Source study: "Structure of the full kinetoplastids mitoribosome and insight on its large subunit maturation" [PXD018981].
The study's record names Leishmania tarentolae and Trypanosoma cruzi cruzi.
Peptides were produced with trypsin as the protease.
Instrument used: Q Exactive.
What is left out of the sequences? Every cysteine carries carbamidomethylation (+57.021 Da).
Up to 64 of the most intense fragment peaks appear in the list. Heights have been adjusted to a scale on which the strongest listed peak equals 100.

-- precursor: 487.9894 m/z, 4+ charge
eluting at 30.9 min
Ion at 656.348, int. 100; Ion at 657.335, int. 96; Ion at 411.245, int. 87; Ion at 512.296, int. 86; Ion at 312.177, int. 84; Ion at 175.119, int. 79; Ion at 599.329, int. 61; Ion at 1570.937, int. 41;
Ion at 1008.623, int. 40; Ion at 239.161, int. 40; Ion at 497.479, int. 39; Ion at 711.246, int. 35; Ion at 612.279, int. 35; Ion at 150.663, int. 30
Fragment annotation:
175.119 → y1 +R
312.177 → y2 +H
411.245 → y3 +V
512.296 → y4 +T
599.329 → y5 +S
656.348 → y6 +G
657.335 → b6
Peptide: RDQGSLHGGAAGDAGSTVHR
Match probability: 0.90
Next best: none in contention
Molecular formula: C77H125N31O29
Mass error: +1.3 ppm
Explained intensity: 70%
Bond coverage: 7 of 19
From protein: Uncharacterized protein (LtaPh_2206691, A0A640KGV0)
Residues: 151-170
Organism: Leishmania tarentolae
Order taken from the database: R1-L6, H7-A14